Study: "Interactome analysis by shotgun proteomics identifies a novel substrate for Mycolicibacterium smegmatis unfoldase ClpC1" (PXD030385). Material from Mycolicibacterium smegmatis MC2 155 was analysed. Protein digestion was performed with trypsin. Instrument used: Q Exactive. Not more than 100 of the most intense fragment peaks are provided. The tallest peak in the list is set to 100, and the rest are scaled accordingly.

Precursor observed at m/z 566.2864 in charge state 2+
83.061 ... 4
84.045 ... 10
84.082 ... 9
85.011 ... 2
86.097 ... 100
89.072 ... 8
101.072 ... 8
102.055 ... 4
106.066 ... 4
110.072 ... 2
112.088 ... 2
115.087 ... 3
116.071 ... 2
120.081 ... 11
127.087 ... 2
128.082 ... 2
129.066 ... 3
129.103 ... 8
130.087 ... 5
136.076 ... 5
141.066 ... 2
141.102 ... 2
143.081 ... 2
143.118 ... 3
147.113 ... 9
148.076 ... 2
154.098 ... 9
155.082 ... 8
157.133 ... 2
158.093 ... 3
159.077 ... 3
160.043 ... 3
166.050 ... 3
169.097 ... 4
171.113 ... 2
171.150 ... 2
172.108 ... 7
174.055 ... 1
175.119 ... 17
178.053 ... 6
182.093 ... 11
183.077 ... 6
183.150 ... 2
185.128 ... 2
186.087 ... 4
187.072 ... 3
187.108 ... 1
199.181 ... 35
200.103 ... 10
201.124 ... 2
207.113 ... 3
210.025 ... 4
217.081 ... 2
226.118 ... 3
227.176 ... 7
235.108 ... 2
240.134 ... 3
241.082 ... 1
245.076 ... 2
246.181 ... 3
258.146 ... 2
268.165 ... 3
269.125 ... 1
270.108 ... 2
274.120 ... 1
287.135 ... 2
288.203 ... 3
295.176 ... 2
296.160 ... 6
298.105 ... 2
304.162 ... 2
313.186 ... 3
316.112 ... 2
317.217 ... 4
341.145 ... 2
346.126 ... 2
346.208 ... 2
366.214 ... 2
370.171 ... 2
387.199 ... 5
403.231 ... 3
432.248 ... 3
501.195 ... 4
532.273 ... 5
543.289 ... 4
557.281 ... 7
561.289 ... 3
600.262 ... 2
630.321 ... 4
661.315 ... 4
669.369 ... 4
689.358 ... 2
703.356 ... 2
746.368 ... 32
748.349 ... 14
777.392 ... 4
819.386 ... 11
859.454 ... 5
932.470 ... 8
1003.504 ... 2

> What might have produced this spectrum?
QALASEEVER
Probability: 99%

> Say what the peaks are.
175.119 y1; 304.162 y2; 403.231 y3; 532.273 y4; 661.315 y5; 748.349 y6; 819.386 y7; 932.470 y8; 1003.504 y9; 200.103 b2; 313.186 b3; 158.093 y1-NH3; 287.135 y2-NH3; 182.093 b2-H2O; 183.077 b2-NH3; 295.176 b3-H2O; 296.160 b3-NH3; 366.214 b4-H2O; 101.072 a1; 172.108 a2; 557.281 precursor-H2O²⁺; 141.066 AS-H2O internal; 157.133 AL-CO internal; 159.077 AS internal; 185.128 AL internal; 217.081 SE internal; 346.126 SEE internal; 84.045 immonium E-H2O; 86.097 immonium L/I; 102.055 immonium E; 112.088 immonium R-NH3

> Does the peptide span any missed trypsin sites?
None present.

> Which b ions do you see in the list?
b2 and b3.

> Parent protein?
Dihydrofolate synthase/folylpolyglutamate synthase (MSMEI_4512, I7GCL2), residues 36 to 45.

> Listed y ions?
y1, y2, y3, y4, y5, y6, y7, y8 and y9.